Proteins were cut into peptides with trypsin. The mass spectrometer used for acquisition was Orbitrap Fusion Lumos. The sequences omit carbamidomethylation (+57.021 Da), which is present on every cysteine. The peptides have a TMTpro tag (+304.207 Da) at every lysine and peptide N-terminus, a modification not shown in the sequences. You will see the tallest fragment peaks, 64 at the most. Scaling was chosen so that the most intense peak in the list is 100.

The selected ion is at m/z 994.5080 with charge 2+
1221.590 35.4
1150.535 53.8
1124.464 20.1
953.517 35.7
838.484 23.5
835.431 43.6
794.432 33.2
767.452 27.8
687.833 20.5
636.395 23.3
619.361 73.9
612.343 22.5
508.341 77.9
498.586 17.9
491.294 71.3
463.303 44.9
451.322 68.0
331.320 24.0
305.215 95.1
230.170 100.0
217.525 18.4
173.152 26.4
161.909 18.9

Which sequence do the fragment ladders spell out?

The precursor has m/z 994.5080 and charge 2+, which gives a neutral mass of 1987.001 Da.

y-ion ladder, read starting at the C-terminus, from H2O plus a proton (19.018):
y1 451.322: +432.304 = K(+304.21)
y2 508.341: +57.019 = G
y3 636.395: +128.054 = Q
y4 767.452: +131.057 = M
y5 838.484: +71.032 = A
y6 953.517: +115.033 = D
Delta (MH+ - last y): 1034.49 = a stretch of undetermined residues

b series, read from the N-terminus, beginning at a proton (1.007):
b1 491.294: +490.287 = W with the terminal +304.21
b2 619.361: +128.067 = Q
b4 835.431: +216.070 = possibly D + T, or E + S
b? 1150.535: +315.104 = possibly E + W
b? 1221.590: +71.055 = A

Across the two ladders, b 835.431 to the complement of y 953.517: 200.07 = possibly A + E

These singly charged ions give only part of the sequence: WQ[216.070 Da][200.07 Da]DAMQGK.

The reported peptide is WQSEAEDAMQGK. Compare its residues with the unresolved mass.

Gap 216.070 -> SE (216.075)
Gap 200.07 -> AE (200.080)
Calculated mass 1986.997 Da; observed 1987.001 Da.

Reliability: 99%
Annotated peaks: 305.215 (tag ion), 451.322 (y1), 463.303 (a1), 491.294 (b1), 508.341 (y2), 619.361 (b2), 636.395 (y3), 767.452 (y4), 835.431 (b4), 838.484 (y5), 953.517 (y6), 1150.535 (b7), 1221.590 (b8)